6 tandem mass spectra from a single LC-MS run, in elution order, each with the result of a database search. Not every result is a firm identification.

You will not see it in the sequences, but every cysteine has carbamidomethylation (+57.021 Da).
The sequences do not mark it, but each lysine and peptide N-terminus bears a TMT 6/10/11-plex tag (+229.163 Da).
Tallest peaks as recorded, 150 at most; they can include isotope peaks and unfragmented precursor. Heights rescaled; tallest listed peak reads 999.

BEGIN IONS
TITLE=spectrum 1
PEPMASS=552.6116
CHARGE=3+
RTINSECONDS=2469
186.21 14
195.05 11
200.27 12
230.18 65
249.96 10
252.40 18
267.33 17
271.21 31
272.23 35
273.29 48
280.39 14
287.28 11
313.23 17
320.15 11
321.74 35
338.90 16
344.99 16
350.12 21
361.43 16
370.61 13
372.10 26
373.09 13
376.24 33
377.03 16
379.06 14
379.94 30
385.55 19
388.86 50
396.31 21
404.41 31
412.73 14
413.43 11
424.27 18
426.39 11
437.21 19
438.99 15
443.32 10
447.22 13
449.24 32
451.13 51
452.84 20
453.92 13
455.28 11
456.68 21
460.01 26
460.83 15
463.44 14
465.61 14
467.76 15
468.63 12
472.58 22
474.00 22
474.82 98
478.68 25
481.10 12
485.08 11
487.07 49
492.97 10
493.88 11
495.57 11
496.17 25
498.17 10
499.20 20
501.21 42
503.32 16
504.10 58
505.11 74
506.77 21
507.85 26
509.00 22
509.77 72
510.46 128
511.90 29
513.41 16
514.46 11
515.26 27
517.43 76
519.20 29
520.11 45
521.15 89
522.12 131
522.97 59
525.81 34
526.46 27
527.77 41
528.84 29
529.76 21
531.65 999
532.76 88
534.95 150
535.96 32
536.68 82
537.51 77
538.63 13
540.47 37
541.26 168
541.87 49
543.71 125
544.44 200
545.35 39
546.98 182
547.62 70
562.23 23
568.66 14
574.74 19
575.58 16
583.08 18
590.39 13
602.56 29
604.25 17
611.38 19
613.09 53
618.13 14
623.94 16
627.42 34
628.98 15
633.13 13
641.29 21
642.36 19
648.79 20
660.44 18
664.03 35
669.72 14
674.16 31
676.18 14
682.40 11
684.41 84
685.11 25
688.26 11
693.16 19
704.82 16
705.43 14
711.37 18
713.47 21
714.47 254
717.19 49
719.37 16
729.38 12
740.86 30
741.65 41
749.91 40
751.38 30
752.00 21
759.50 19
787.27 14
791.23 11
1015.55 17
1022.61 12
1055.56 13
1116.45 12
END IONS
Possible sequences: no reliable match
Neutral mass: 1654.813 Da

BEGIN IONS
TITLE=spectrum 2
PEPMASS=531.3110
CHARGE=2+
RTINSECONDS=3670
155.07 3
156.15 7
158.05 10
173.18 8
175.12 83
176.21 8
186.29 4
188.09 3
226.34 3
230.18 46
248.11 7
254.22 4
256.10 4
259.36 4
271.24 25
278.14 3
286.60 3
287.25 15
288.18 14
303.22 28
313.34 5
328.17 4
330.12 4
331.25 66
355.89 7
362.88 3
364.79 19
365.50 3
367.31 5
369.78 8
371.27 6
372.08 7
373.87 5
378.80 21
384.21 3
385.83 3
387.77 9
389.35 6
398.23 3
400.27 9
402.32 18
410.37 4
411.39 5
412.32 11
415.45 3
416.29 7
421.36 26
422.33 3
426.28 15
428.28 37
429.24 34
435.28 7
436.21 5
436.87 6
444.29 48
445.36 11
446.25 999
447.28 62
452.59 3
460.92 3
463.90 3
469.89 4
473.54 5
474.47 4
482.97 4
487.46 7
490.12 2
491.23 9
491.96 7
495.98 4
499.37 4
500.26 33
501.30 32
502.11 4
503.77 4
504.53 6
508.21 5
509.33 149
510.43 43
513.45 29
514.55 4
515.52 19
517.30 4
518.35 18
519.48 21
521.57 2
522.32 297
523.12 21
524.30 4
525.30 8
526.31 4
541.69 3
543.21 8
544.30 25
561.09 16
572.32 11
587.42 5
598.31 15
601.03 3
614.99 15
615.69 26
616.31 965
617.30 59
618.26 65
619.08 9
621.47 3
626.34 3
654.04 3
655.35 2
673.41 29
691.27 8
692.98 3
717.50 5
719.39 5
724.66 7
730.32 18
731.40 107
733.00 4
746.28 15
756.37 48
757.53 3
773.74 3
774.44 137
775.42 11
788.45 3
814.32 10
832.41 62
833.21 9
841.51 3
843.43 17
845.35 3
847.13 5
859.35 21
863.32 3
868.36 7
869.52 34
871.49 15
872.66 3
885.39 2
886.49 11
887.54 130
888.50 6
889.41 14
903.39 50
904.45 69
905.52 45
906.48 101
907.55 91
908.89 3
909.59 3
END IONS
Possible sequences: {"TIGDGTLR": "99%"}
Neutral mass: 1060.607 Da
Assigned peaks: y1 175.12 | y2-NH3 271.24 | a1 303.22 | b1 331.25 | y4-H2O 428.28 | b2 444.29 | b2 13C 445.36 | y4 446.25 | y4 13C 447.28 | b3 501.30 | b3 13C 502.11 | precursor-H2O 2+ 522.32 | y5-NH3 544.30 | b4 616.31 | b4 13C 617.30 | y6 618.26 | y6 13C 619.08 | b5 673.41 | y7 731.40 | b6-H2O 756.37 | b6-H2O 13C 757.53 | b6 774.44 | b6 13C 775.42 | b7-H2O 869.52 | b7 887.54 | b7 13C 888.50

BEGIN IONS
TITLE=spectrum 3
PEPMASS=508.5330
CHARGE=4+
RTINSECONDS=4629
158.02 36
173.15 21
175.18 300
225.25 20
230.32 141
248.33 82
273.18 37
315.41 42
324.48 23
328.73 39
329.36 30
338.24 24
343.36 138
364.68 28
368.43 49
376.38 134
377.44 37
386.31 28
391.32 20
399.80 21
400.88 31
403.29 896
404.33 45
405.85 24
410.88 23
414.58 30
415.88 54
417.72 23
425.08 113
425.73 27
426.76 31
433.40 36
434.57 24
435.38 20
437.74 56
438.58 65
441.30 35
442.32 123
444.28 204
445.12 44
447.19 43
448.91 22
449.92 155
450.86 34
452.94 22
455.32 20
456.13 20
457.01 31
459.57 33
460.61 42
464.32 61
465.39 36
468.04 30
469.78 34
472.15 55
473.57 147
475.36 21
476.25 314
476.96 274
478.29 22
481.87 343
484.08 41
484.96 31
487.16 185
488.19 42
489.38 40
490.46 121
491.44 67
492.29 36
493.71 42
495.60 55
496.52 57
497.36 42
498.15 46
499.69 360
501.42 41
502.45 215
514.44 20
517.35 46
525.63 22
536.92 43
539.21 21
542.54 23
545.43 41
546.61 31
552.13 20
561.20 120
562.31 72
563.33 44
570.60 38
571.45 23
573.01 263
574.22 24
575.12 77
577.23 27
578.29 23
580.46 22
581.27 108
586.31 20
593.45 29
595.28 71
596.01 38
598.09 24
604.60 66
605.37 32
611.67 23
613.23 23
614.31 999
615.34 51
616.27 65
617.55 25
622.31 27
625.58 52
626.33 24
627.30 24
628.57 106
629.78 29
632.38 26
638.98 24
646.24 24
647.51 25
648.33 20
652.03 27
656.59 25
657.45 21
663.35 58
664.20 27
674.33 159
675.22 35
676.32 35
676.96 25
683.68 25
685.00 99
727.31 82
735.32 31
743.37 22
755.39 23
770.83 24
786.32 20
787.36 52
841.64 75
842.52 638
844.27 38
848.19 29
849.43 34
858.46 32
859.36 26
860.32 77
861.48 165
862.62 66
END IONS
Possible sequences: no reliable match
Neutral mass: 2030.103 Da

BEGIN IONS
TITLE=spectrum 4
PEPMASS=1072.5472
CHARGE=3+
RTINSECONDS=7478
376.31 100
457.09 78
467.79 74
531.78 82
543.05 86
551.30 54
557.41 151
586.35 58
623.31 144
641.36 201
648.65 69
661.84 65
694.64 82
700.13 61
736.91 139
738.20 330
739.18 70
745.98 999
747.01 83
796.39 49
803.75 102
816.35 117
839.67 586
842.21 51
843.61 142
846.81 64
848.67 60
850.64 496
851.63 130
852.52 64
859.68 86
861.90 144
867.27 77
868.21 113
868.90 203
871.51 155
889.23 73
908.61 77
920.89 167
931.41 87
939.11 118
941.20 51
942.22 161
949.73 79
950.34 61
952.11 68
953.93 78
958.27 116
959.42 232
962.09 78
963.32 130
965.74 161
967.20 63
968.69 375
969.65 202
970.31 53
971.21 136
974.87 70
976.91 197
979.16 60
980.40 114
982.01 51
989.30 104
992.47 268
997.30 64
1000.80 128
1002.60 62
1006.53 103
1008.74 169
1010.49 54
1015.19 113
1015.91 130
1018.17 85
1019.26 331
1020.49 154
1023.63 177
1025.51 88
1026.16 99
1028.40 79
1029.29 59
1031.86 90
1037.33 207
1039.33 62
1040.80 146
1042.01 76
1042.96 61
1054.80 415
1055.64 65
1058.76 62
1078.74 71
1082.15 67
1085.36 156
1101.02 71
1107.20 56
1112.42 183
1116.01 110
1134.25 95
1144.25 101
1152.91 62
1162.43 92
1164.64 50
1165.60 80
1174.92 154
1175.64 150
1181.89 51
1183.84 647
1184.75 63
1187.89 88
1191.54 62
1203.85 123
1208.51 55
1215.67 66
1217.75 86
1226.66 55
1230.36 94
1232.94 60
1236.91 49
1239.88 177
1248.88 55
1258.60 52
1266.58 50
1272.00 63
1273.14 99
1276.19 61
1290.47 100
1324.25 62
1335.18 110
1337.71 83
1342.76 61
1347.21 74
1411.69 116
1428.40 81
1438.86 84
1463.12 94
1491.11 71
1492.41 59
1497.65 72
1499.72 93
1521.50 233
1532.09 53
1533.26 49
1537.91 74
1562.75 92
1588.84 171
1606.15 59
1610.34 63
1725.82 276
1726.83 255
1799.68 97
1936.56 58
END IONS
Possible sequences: {"DYDDEPAEEGFLDPAKDPYLTK": "95%"}
Neutral mass: 3214.620 Da
Assigned peaks: y1 376.31 | b3 623.31 | b4 738.20 | b4 13C 739.18 | y9 2+ 745.98 | y10 2+ 803.75 | y5 850.64 | y5 13C 851.63 | y13 2+ 962.09 | y6 965.74 | b8 1164.64 | b17 2+ 1183.84 | y18 2+ 1239.88 | b21-H2O 2+ 1411.69 | y9 1491.11 | b11 1497.65 | y10 1606.15 | b13 1725.82 | b13 13C 1726.83

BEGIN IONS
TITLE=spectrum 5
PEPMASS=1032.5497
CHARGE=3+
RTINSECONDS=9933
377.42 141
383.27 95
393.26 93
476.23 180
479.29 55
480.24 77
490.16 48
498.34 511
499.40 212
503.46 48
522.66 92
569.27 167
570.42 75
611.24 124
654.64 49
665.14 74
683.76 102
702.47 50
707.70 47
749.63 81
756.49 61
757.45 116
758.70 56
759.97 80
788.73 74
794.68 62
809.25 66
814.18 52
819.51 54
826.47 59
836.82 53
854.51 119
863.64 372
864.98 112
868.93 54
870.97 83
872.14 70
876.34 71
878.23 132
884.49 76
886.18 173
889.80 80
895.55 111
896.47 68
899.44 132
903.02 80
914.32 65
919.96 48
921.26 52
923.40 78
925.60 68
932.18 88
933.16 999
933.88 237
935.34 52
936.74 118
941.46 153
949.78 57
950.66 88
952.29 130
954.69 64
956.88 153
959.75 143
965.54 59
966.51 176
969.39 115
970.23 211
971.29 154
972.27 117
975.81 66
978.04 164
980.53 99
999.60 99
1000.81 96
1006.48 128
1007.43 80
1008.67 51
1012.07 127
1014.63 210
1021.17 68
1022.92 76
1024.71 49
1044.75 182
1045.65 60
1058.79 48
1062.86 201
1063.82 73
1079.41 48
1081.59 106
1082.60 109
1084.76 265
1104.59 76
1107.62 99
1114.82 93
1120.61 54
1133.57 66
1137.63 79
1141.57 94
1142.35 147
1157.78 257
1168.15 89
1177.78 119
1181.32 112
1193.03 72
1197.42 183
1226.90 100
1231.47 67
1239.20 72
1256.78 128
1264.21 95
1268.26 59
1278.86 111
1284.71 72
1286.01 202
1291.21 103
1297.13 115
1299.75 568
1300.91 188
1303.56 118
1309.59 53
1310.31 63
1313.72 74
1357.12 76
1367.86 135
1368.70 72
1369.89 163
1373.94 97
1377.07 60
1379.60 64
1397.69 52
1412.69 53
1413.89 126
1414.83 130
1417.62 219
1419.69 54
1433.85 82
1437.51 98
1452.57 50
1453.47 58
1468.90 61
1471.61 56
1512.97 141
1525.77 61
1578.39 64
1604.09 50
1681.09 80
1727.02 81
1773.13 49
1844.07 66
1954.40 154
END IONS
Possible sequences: none found
Neutral mass: 3094.627 Da

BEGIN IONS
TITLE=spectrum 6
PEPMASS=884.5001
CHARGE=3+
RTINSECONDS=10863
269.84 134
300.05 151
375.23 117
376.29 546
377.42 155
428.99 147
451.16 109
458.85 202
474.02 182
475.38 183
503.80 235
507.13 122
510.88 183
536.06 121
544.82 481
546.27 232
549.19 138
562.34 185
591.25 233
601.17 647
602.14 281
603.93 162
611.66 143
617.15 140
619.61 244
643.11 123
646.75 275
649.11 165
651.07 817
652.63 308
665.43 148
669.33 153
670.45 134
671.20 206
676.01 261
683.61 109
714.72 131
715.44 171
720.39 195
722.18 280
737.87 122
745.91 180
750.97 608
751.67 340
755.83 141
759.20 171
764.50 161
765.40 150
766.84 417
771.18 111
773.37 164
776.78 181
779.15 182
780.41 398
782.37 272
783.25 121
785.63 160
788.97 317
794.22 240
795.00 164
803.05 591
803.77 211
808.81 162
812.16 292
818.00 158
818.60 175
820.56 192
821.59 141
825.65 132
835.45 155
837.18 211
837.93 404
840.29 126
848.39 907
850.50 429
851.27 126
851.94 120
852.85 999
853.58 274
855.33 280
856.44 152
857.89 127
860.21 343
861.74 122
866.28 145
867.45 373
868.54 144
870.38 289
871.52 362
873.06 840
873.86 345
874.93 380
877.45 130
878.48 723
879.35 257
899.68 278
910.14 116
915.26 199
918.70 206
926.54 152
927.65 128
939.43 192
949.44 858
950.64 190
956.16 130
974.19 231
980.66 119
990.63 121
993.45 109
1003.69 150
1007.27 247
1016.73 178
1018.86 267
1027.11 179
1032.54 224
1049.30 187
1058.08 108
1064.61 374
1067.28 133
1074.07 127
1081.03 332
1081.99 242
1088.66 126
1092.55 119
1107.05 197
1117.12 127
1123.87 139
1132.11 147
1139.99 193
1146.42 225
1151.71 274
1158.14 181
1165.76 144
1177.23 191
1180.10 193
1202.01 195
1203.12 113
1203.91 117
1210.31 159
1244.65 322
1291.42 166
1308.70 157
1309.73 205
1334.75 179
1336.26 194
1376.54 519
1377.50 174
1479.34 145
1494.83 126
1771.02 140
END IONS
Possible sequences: {"LPPDLLPILVEASDAPLQTYTR": "90%"}
Neutral mass: 2650.478 Da
Assigned peaks: b11 2+ 715.44 | b12 2+ 750.97 | y14 2+ 782.37 | b14 2+ 851.94 | y7 or b6 878.48 | y8 949.44 | y19 2+ 1058.08 | y9 1064.61 | b8 1088.66 | b19 2+ or y20 2+ 1107.05 | y10 1151.71

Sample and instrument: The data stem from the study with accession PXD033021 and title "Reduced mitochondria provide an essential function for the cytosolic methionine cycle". Sample: Paratrimastix pyriformis. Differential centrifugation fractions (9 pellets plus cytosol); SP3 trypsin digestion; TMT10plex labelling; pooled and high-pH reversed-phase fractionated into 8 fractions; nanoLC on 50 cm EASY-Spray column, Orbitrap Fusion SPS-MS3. Sample details: material: cells; tmt channels: differential centrifugation subcellular fractions (LOPIT). Peptides were produced with trypsin as the protease. Instrument used: Orbitrap Fusion. Fragmentation used: CID. Fragment tolerance: 0.5 m/z.